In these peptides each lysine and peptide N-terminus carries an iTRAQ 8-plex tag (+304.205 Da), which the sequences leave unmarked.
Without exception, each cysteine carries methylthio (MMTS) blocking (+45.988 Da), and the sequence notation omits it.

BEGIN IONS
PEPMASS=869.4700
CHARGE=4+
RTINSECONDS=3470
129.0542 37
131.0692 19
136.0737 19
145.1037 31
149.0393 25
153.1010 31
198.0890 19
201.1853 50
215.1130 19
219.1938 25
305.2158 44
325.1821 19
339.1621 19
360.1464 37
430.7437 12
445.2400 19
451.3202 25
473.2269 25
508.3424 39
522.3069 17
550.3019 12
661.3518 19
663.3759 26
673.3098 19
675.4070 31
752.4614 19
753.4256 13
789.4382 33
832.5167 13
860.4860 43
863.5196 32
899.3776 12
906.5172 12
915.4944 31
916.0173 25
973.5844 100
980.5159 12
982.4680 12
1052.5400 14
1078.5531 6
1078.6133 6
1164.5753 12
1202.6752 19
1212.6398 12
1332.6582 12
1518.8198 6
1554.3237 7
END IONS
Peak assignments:
ion	m/z
y_1	451.3202
y_2	508.3424
y_15²⁺	915.4944
b_3	675.4070
b_4	789.4382
b_5	860.4860
y_15-H2O²⁺	906.5172
tag ion	305.2158
Proposed peptide: IQENALPMMLAEPPQNLIAQSQSGTGK, tentative
Neutral mass: 3473.851 Da

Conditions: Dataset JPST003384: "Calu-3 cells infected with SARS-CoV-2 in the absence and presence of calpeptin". The sample analysed here came from Homo sapiens. The sample: strain: Calu-3; material: cells. Proteolytic enzyme: trypsin. Tandem mass spectra were obtained on TripleTOF 5600.